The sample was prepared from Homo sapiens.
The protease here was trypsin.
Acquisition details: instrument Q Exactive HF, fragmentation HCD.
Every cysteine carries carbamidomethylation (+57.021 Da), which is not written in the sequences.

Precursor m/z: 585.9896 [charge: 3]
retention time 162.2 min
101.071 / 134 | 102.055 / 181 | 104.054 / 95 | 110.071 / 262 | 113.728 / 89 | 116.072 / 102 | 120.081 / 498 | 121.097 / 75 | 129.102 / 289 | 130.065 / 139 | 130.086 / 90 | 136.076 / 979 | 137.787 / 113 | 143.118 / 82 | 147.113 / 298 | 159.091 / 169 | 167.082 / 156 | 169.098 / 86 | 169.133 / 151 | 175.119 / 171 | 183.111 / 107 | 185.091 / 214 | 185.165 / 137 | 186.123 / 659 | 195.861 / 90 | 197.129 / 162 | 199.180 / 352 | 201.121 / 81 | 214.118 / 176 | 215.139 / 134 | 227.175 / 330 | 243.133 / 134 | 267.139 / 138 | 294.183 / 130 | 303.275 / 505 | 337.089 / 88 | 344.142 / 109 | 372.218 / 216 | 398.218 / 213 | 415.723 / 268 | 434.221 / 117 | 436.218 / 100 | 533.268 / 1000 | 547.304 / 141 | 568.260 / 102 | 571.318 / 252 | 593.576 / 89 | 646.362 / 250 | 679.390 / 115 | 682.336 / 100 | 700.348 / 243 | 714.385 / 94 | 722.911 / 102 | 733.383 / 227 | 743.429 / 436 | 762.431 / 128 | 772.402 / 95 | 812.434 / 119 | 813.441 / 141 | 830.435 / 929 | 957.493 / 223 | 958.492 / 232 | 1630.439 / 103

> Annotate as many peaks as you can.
{"y1": 175.119, "a2": 199.180, "b2": 227.175, "y5^2": 267.139, "y8^2": 415.723, "y4": 436.218, "y5": 533.268, "y6": 646.362, "b7-18": 682.336, "b7": 700.348, "y7": 733.383, "y8-18": 812.434, "b8": 813.441, "y8": 830.435}

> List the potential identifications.
LIGSVDDLLPSLPSSSR (almost certain)

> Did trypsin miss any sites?
Zero.

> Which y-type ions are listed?
y1, y4, y5, y6, y7 and y8.

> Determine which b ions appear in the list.
b2, b7 and b8.